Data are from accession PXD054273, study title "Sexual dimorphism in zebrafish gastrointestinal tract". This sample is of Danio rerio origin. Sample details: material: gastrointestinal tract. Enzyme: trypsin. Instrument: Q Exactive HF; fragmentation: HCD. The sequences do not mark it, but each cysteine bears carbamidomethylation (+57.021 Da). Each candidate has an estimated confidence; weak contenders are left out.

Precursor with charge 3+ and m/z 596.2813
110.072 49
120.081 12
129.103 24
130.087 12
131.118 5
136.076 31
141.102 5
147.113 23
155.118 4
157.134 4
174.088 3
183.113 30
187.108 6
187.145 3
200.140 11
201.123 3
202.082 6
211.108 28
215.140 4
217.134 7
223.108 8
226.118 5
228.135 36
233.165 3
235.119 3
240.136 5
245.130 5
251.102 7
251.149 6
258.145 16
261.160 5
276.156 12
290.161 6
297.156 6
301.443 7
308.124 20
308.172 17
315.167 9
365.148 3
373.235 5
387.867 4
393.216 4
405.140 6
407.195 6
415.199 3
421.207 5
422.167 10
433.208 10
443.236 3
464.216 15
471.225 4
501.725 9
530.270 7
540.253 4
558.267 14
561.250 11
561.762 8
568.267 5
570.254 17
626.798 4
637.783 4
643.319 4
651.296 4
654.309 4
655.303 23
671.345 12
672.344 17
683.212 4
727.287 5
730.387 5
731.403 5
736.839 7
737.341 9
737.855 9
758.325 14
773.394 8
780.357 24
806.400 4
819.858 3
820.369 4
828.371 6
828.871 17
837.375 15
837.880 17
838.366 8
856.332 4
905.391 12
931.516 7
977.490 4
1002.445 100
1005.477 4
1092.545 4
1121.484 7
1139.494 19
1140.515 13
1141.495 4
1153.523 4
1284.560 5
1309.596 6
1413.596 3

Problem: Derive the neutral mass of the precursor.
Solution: First m/z − 1.00728, then × 3: 1785.822 Da.

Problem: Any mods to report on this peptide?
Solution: Nope.

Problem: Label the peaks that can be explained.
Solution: {"y1 +K": 147.113, "y2 +E": 276.156, "y3 +M": 407.195, "y4 +G": 464.216, "y6 +YM": 758.325, "y7 +F": 905.391, "y8 +P": 1002.445, "y8^2": 501.725, "y9 +H": 1139.494, "y9^2": 570.254, "y10^2 +I": 626.798, "y11 +G": 1309.596, "y11^2": 655.303, "y12^2 +Y": 736.839, "y13^2 +S": 780.357, "y14^2 +N": 837.375, "b2 +LN": 228.135, "b3 +S": 315.167, "y1-18": 129.103, "y1-17": 130.087, "y2-18": 258.145, "y9-18": 1121.484, "y9-18^2": 561.250, "y14-18^2": 828.371, "y14-17^2": 828.871, "b2-17": 211.108, "b3-18": 297.156, "b8-17^2": 433.208, "a2": 200.140, "int(NS-28)": 174.088, "int(NS)": 202.082, "int(PF-28)": 217.134, "int(SY-28)": 223.108, "int(HP)": 235.119, "int(PF)": 245.130, "int(SY)": 251.102, "int(IH)": 251.149, "int(SYG)": 308.124, "int(GIH)": 308.172, "int(NSY)": 365.148, "int(SYGI)": 421.207, "int(NSYG)": 422.167, "Imm-H": 110.072, "Imm-F": 120.081, "Imm-Y": 136.076, "y12^2 M+1": 737.341, "y14^2 M+1": 837.880}

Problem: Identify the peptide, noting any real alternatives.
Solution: LNSYGIHPFYMGMEK
Certainty: 99%